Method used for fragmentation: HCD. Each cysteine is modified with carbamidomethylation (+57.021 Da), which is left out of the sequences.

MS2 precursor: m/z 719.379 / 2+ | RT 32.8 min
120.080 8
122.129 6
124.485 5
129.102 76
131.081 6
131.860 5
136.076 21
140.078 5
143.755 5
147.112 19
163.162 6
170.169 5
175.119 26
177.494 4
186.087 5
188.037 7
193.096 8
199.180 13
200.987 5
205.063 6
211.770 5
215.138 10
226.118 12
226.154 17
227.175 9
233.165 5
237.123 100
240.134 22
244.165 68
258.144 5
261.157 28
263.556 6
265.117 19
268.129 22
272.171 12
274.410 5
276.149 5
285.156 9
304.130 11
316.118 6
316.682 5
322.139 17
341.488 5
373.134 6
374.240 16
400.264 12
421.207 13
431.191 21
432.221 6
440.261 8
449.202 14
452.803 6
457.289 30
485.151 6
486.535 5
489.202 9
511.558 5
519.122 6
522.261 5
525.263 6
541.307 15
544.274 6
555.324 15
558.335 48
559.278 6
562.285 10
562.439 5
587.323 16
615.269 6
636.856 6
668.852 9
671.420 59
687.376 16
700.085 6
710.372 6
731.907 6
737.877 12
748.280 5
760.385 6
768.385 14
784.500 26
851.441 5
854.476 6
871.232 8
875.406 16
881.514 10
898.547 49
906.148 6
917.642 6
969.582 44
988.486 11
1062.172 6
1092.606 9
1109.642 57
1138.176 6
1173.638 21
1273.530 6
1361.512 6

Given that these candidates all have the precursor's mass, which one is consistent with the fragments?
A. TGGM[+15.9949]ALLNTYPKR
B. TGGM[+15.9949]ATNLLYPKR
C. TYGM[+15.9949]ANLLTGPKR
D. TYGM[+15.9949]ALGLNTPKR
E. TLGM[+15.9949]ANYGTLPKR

C, i.e. TYGM[+15.9949]ANLLTGPKR.

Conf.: very high, 99%
Peak identities:
mz,ion
175.119,y1
400.264,y3
457.289,y4
558.335,y5
671.420,y6
784.500,y7
898.547,y8
969.582,y9
1173.638,y11
587.323,y11^2
668.852,y12^2
265.117,b2
322.139,b3
440.261,y4-17
541.307,y5-17
881.514,y8-17
1109.642,y11-64
555.324,y11-64^2
636.856,y12-64^2
304.130,b3-18
237.123,a2
687.376,p-64^2
710.372,p-18^2
136.076,immonium Y